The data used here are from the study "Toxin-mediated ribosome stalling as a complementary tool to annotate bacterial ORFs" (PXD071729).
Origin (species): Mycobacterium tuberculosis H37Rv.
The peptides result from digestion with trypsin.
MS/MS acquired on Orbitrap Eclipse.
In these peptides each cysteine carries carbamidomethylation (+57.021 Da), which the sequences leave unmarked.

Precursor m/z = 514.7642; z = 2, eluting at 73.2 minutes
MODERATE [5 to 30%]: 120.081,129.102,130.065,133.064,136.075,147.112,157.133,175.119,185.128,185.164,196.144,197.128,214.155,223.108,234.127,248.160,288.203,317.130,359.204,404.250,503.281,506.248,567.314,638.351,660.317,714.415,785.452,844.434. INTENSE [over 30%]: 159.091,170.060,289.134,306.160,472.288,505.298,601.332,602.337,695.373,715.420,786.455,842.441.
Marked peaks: 147.112: y1 +K, 248.160: y2 +T, 404.250: y4 +GV, 567.314: y5 +Y, 638.351: y6 +A, 695.373: y7 +G, 842.441: y8 +F, 129.102: y1-H2O, 306.160: a2, 506.248: p-NH3++, 120.081: imm(F), 136.075: imm(Y), 159.091: imm(W)
Hits:
#1 WFGAYGVTK, probability 99%
Molecular formula: C51H69N11O12
Error: +1.1 ppm
Share of listed intensity explained: 38%
Bonds covered: 7 of 8
Organism: Mycobacterium tuberculosis
Neutral mass: 1027.514 Da
Residues the ladder does not order: G6-V7
Another precursor seems to contribute: QLALELSPR [z=2] - 175.119: y1, 359.204: y3, 472.288: y4, 601.332: y5, 714.415: y6, 785.452: y7